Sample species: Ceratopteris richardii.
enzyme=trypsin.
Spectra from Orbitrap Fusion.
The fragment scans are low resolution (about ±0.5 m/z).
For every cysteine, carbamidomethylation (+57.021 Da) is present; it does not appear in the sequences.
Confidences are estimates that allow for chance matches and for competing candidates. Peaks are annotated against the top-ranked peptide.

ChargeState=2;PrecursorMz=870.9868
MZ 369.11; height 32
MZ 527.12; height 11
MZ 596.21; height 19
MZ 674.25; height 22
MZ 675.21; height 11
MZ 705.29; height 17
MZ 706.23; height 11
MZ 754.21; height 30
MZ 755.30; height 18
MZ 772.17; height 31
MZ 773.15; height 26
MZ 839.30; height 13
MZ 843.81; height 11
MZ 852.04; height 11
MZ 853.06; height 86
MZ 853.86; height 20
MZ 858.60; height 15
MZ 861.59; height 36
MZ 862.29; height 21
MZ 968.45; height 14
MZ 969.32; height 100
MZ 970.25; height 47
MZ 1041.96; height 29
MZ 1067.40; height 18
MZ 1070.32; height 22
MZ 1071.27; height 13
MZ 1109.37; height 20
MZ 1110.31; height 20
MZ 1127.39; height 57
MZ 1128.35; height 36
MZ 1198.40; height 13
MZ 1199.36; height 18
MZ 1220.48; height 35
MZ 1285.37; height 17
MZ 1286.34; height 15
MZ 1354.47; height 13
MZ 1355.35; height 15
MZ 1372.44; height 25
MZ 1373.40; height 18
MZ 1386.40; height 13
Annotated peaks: {"y3": 369.11, "y10": 1127.39, "b11": 1285.37, "b12": 1372.44, "y10-H2O": 1109.37, "b5-H2O": 596.21, "b12-H2O or y12-NH3": 1354.47, "p-H2O 2+": 861.59, "y10 iso1": 1128.35, "b11 iso1": 1286.34, "b12 iso1": 1373.40}
Candidate peptides:
- QLKIMISDLDKSPPR, probability 45%
Observed mass: 1739.959 Da